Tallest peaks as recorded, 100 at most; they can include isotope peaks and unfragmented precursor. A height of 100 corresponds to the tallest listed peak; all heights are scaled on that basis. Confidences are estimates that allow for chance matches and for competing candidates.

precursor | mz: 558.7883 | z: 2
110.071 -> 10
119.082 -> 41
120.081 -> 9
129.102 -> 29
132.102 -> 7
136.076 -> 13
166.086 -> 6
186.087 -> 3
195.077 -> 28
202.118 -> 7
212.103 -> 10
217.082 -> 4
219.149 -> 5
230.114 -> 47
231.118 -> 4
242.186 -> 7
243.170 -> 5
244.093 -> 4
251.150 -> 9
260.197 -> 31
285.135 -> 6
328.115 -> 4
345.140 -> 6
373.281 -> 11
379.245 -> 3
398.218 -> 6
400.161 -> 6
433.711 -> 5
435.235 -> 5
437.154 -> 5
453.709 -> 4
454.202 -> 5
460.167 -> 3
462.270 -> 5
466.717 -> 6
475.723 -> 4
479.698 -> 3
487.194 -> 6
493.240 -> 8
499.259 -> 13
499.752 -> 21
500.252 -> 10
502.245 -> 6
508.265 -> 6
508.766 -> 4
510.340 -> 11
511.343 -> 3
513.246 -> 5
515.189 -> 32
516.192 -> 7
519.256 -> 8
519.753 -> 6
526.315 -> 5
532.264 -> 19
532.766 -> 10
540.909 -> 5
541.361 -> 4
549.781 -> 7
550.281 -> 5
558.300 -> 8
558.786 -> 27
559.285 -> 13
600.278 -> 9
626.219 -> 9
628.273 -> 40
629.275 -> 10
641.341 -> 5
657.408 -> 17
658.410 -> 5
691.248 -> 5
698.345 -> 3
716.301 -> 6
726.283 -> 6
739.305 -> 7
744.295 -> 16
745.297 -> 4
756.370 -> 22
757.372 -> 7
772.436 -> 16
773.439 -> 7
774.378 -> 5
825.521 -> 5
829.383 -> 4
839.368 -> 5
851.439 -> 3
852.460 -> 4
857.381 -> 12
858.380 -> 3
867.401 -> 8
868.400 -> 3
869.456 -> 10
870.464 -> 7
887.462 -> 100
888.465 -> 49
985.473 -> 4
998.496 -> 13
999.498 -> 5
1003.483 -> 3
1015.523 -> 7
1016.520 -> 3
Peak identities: 132.102 y1 | 260.197 y2 | 373.281 y3 | 510.340 y4 | 657.408 y5 | 772.436 y6 | 887.462 y7 | 1015.523 y8 | 508.265 y8 2+ | 230.114 b2 | 345.140 b3 | 460.167 b4 | 744.295 b6 | 857.381 b7 | 985.473 b8 | 493.240 b8 2+ | 242.186 y2-H2O | 243.170 y2-NH3 | 869.456 y7-H2O | 998.496 y8-NH3 | 499.259 y8-H2O 2+ | 499.752 y8-NH3 2+ | 212.103 b2-H2O | 328.115 b3-NH3 | 726.283 b6-H2O | 839.368 b7-H2O | 202.118 a2 | 716.301 a6 | 829.383 a7 | 549.781 p-H2O 2+ | 558.786 p 2+ | 244.093 int. QD | 251.150 int. HL | 285.135 int. FH | 379.245 int. HLK | 398.218 int. FHL | 400.161 int. DFH | 513.246 int. DFHL | 515.189 int. DDFH | 526.315 int. FHLK | 110.071 imm(H) | 120.081 imm(F) | 231.118 b2 isotope | 500.252 y8-NH3 2+ isotope | 508.766 y8 2+ isotope | 511.343 y4 isotope | 516.192 int. DDFH isotope | 550.281 p-H2O 2+ isotope | 559.285 p 2+ isotope | 658.410 y5 isotope | 745.297 b6 isotope | 773.439 y6 isotope | 858.380 b7 isotope | 870.464 y7-H2O isotope | 888.465 y7 isotope | 999.498 y8-NH3 isotope | 1016.520 y8 isotope
Proposed sequence: TQDDFHLKI
P(correct): 0.99
Mods: none
Formula: C50H77N13O16
Calculated mass: 1115.5611 Da
Precursor error: +0.8 ppm
Neutral mass: 1115.562 Da
Order not fixed by the main ion series: none

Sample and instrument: Organism(s): Homo sapiens. Conditions of this sample: extract: HLA-I bound peptides (immunoprecipitation). Was there a digestion step? No, the peptides were measured without protease treatment. Fragmentation: HCD; instrument: Orbitrap Fusion Lumos.